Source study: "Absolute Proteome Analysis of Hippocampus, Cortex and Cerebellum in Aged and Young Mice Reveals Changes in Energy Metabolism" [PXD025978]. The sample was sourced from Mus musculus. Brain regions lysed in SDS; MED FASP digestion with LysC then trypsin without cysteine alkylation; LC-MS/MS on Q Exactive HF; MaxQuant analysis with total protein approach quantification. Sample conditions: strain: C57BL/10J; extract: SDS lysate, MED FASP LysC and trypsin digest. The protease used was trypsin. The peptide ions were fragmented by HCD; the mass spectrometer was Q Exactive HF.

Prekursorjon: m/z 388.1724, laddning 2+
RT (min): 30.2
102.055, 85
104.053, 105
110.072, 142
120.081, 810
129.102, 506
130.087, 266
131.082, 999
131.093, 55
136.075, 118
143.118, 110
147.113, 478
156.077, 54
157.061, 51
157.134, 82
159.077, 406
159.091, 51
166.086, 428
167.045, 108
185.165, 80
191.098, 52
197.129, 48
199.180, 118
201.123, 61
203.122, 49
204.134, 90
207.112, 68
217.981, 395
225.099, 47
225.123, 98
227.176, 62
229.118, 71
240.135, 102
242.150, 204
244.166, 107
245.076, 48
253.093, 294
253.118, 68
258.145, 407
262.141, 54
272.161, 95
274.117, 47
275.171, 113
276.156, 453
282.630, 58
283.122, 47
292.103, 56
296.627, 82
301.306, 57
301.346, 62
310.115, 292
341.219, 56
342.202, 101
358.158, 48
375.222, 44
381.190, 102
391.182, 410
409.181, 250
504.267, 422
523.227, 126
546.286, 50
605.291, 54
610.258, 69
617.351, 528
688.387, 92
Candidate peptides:
  DHGVNSF [high, 95%]
Elemental formula: C33H46N10O12
Monoisotopic mass: 774.3297 Da
Intensity explained: 25%
Bonds covered: 5 of 6
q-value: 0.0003
Protein match: Dihydropyrimidinase-related protein 2 (Dpysl2, O08553)
Location: 158-164
Species: Mus musculus
Measured neutral mass: 774.330 Da
Peptide ends: one end was not made by the enzyme
Order taken from the database: D1-H2
What each peak is:
F immonium	120.081
y1	166.086
b2	253.093
b3	310.115
b4	409.181
H immonium	110.072
b5	523.227
a4	381.190
b6-H2O^2	296.627
b6	610.258
y2	253.118
b3-H2O	292.103
a2	225.099